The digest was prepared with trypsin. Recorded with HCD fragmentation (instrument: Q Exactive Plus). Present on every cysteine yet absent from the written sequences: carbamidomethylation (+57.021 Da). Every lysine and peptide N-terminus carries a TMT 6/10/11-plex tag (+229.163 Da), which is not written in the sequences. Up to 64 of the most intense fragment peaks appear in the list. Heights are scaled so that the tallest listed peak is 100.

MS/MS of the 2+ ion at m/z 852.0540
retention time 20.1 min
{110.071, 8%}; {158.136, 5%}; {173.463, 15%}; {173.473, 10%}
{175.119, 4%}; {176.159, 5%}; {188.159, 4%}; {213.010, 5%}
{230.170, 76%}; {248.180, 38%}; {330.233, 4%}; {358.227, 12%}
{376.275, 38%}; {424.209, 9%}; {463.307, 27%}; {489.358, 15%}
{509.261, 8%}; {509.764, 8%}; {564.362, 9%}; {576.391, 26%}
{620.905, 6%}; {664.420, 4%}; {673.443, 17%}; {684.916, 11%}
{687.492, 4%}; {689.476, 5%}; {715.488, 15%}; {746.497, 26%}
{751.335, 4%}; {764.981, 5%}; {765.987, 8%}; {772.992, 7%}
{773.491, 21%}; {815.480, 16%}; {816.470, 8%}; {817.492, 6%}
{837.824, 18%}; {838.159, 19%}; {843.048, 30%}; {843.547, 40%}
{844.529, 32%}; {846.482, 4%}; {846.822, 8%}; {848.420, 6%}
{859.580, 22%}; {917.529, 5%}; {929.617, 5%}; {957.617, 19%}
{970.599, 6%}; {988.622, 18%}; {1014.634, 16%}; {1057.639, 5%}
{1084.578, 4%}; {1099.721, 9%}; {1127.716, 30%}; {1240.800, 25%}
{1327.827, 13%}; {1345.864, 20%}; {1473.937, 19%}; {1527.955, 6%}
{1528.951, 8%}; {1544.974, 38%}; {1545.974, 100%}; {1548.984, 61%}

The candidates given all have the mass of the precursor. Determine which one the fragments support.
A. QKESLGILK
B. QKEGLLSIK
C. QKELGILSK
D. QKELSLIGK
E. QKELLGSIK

Option C. The b and y ion matches total 12 for A, 16 for B, 19 for C, 13 for D and 16 for E.

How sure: 0.99
Ions assigned: 230.170: tag ion, 330.233: a1, 358.227: b1, 376.275: y1, 463.307: y2, 564.362: b6(2+), 576.391: y3, 620.905: b7(2+), 664.420: b8(2+), 673.443: y8(2+), 687.492: a2, 689.476: y4, 715.488: b2, 746.497: y5, 843.048: prec-18(2+), 843.547: prec-17(2+), 844.529: b3, 859.580: y6, 929.617: a4, 957.617: b4, 988.622: y7, 1014.634: b5, 1099.721: a6, 1127.716: b6, 1240.800: b7, 1327.827: b8